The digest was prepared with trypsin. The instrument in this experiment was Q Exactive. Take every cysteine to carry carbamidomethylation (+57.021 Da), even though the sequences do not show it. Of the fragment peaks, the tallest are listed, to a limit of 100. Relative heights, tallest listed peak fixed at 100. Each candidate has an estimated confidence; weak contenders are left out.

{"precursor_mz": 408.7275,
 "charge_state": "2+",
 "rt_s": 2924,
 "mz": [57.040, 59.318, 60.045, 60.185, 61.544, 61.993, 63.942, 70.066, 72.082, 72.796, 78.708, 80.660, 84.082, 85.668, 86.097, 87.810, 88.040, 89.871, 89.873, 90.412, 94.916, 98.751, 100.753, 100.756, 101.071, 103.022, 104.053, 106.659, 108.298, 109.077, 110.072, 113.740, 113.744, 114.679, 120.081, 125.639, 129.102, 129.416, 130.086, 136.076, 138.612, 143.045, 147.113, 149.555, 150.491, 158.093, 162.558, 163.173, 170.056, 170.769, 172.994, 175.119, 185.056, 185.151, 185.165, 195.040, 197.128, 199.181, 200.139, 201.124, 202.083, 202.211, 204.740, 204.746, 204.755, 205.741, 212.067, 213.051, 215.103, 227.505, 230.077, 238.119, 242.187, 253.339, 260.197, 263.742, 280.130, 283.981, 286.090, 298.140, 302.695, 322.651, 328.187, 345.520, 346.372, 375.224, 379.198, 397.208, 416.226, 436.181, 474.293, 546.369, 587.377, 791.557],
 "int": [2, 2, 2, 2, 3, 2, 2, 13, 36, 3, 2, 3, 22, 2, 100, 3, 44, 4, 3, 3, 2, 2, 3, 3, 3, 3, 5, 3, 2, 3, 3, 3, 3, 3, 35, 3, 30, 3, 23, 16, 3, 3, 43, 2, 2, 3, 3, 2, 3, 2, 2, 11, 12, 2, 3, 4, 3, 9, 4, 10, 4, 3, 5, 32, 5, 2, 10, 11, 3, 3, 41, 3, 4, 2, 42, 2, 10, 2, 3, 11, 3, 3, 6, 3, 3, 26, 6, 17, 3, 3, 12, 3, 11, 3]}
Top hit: DNLVDLK [fairly high, 95%]
Mods: none
Molecular formula: C35H61N9O13
Calculated mass: 815.4389 Da
Precursor error: +1.9 ppm
Share of listed intensity explained: 56%
Cleavages seen: 5 of 6
Observed mass: 815.440 Da
Order not fixed by the main ion series: D1-N2
Fragment assignments: imm(V) (72.082); imm(K-NH3) (84.082); imm(L/I) (86.097); a1+ (88.040); y1-H2O+ (129.102); y1-NH3+ (130.086); y1+ (147.113); a2+ (202.083); b2-H2O+ (212.067); b2-NH3+ (213.051); int. VD (215.103); b2+ (230.077); y2-H2O+ (242.187); y2+ (260.197); int. LVD (328.187); y3+ (375.224); y4+ (474.293); y5+ (587.377)